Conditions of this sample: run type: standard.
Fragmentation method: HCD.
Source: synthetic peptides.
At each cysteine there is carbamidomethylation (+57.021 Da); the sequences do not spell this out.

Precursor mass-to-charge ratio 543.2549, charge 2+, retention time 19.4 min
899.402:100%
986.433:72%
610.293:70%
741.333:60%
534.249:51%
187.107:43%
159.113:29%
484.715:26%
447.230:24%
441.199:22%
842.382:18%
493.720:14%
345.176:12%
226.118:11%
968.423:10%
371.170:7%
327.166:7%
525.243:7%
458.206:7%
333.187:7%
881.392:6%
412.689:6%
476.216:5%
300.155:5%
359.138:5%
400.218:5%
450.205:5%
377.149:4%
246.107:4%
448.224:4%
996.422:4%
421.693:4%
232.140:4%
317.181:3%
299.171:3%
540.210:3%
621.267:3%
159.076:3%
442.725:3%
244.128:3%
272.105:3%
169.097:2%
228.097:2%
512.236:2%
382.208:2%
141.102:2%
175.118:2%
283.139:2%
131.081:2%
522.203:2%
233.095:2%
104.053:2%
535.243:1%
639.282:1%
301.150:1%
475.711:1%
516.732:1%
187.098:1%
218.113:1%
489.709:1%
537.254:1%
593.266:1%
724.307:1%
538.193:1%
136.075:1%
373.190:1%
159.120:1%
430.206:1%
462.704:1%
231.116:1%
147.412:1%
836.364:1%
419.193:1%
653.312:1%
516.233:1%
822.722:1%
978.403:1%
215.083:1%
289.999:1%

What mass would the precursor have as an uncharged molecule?
(m/z − 1.00728) × 2 = 1084.495 Da.

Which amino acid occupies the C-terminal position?
Arginine, written R.

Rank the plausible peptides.
VSGTMYNTGR
Probability: 99%

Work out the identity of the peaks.
899.40 y(8) | 986.43 y(9) | 610.29 y(5) | 741.33 y(6) | 534.25 p-H2O++ | 187.11 b(2) | 159.11 a(2) | 484.72 y(9)-H2O++ | 447.23 y(4) | 441.20 y(8)-H2O++ | 842.38 y(7) | 493.72 y(9)++ | 345.18 b(4) | 226.12 b(3)-H2O | 968.42 y(9)-H2O | 371.17 y(6)++ | 327.17 b(4)-H2O | 458.21 b(5)-H2O | 333.19 y(3) | 881.39 y(8)-H2O | 412.69 y(7)-H2O++ | 476.22 b(5) | 450.21 y(8)++ | 377.15 int SGTM | 246.11 int SGT | 448.22 a(5) | 421.69 y(7)++ | 232.14 y(2) | 317.18 a(4) | 621.27 b(6)-H2O | 159.08 int GT | 244.13 b(3) | 169.10 b(2)-H2O | 228.10 int SGT-H2O | 175.12 y(1) | 131.08 int GT-CO | 233.10 int TM | 104.05 immonium M | 639.28 b(6) | 593.27 y(5)-NH3 | 724.31 y(6)-NH3 | 136.08 immonium Y | 430.21 y(4)-NH3 | 836.36 b(8)-H2O | 215.08 int TM-H2O

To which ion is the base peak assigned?
For m/z 899.402, the assignment is y(8): the last 8 residues (GTMYNTGR), charge 1+.

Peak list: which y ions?
y1, y2, y3, y4, y5, y6, y7, y8 and y9.

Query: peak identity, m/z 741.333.
m/z 741.333 represents y(6), namely the last 6 residues (MYNTGR), charge 1+.

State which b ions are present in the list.
b2, b3, b4, b5 and b6.